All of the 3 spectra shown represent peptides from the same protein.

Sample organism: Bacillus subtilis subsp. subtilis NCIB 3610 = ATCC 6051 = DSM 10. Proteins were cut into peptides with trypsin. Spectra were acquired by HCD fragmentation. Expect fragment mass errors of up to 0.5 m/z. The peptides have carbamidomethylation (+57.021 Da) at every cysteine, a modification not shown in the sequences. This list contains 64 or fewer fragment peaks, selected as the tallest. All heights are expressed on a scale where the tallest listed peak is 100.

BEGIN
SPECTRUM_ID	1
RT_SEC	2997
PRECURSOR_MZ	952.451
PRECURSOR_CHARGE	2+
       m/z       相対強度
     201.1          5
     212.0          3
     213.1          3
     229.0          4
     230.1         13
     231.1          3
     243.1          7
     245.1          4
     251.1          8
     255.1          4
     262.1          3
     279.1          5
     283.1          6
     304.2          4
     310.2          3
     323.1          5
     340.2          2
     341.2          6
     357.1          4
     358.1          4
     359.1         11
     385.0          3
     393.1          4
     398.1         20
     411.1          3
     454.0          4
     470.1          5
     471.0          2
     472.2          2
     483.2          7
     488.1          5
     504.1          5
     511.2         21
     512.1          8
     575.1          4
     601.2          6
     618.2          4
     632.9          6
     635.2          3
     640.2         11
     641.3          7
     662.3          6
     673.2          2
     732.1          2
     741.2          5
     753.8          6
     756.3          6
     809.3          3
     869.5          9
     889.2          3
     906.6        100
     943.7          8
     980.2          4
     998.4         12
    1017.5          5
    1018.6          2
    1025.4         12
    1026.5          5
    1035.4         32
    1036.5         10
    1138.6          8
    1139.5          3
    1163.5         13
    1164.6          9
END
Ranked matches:
- MFNNQMLGVIDETTYK	99%
Assignments: a2 at 251.1; b2 at 279.1; y2 at 310.2; b3 at 393.1; y3 at 411.1; b5-NH3 at 618.2; b5 at 635.2; y5 at 641.3; y6 at 756.3; y7 at 869.5; b9-H2O at 1017.5; b9-H2O+i at 1018.6; y9 at 1025.4; y9+i at 1026.5; b9 at 1035.4; b9+i at 1036.5; y10 at 1138.6; y10+i at 1139.5

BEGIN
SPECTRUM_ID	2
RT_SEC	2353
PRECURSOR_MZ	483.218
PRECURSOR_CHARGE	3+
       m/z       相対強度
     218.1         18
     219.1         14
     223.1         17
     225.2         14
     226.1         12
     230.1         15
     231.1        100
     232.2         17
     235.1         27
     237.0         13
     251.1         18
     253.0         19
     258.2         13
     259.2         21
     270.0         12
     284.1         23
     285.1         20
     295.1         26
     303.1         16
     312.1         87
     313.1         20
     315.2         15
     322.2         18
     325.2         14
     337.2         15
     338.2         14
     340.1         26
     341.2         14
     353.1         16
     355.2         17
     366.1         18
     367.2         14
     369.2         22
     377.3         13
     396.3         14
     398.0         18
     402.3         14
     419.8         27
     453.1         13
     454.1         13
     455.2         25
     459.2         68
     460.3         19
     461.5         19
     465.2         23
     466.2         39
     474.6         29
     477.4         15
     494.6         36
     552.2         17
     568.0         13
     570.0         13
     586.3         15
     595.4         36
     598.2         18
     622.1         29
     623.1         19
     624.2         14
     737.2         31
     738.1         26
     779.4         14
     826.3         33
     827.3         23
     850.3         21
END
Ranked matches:
- (pyro)-QFSDHLDYFHR	99%
Assignments: a2 at 231.1; y2 at 312.1; y5²⁺ at 369.2; y3 at 459.2; y3+i at 460.3; y7²⁺ at 494.6; y9²⁺ at 595.4; b5 at 598.2; y5 at 737.2; b7 at 826.3; y6 at 850.3

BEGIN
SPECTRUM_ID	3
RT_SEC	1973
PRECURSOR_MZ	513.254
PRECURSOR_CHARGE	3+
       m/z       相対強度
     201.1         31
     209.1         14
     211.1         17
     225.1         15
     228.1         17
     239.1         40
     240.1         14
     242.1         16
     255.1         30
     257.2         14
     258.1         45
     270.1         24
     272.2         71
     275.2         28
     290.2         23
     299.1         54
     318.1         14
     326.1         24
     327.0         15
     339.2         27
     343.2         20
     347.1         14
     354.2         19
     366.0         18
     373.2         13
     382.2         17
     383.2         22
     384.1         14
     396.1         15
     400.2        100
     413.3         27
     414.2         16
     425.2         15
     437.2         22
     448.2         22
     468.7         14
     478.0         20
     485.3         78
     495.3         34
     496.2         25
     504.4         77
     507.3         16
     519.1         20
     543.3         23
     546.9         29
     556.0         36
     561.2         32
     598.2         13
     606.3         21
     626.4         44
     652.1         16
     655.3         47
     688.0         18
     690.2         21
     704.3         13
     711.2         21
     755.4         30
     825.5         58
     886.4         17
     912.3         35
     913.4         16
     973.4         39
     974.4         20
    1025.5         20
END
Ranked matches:
- YYTHSMELIQPR	99%
Assignments: y2-NH3 at 255.1; y4²⁺ at 257.2; y2 at 272.2; a2 at 299.1; y3-H2O at 382.2; y3-NH3 or b6-H2O²⁺ at 383.2; y3 at 400.2; y4-H2O at 495.3; b8-H2O²⁺ at 504.4; p-H2O³⁺ at 507.3; y9²⁺ at 556.0; y10²⁺ at 606.3; y5 at 626.4; y11²⁺ at 688.0; y6 at 755.4; y7 at 886.4; b7 at 912.3; b7+i at 913.4; y8 at 973.4; y8+i at 974.4; b8 at 1025.5

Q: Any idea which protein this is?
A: Glycogen biosynthesis protein GlgD (glgD, P39124).

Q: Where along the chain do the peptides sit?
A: MFNNQMLGVIDETTYK (1-16), QFSDHLDYFHR (105-115), YYTHSMELIQPR (214-225).

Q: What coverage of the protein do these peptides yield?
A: Covered residues: 39/343 (11%).